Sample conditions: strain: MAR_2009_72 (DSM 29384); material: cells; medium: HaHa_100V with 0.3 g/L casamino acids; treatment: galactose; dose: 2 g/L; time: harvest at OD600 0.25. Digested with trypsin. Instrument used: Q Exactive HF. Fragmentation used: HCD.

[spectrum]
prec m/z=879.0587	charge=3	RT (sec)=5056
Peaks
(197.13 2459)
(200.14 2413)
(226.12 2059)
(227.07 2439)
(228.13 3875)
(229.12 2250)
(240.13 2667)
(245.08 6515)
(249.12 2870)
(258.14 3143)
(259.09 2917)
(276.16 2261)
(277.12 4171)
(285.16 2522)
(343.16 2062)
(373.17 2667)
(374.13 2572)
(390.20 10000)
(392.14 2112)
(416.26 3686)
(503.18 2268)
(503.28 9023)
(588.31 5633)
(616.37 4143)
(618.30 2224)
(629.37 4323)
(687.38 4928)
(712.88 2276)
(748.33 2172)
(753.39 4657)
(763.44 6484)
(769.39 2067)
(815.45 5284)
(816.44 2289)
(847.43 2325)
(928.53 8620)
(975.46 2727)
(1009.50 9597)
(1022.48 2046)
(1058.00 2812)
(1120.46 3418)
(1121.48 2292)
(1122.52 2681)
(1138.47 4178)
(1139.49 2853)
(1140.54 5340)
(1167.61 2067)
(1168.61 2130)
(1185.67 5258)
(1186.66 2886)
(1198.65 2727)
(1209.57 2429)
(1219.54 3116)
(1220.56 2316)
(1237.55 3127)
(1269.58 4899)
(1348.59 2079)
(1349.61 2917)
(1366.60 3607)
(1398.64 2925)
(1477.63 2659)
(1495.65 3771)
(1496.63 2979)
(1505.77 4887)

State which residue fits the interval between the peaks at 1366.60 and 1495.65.
The step is 129.05; glutamate (E) has residue mass 129.04 and matches it.

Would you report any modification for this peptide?
No.

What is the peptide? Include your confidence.
EDFEAFRENVEEMMDFIINEK
ID confidence: 0.99
Alternative assignments: nothing close

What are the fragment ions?
200.14 is internal IN-CO, 227.07 is b2-H2O, 228.13 is internal IN, 229.12 is internal VE, 245.08 is b2, 249.12 is internal FE-CO, 258.14 is y2-H2O, 259.09 is internal EE, 276.16 is y2, 277.12 is internal FE, 343.16 is internal ENV, 373.17 is y3-NH3, 374.13 is b3-H2O, 390.20 is y3, 392.14 is b3, 503.18 is b4-H2O, 503.28 is y4, 616.37 is y5, 748.33 is b12++, 763.44 is y6, 1009.50 is y8, 1022.48 is y16++, 1058.00 is y17++, 1120.46 is b9-H2O, 1122.52 is y18++, 1138.47 is b9, 1140.54 is y9, 1219.54 is b10-H2O, 1237.55 is b10, 1269.58 is y10, 1348.59 is b11-H2O, 1366.60 is b11, 1398.64 is y11, 1477.63 is b12-H2O, 1495.65 is b12

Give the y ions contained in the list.
y2, y3, y4, y5, y6, y8, y9, y10, y11, y16, y17 and y18.

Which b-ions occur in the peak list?
b2, b3, b9, b10, b11 and b12.

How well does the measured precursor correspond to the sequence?
Expected m/z 879.0612; deviation -2.9 ppm.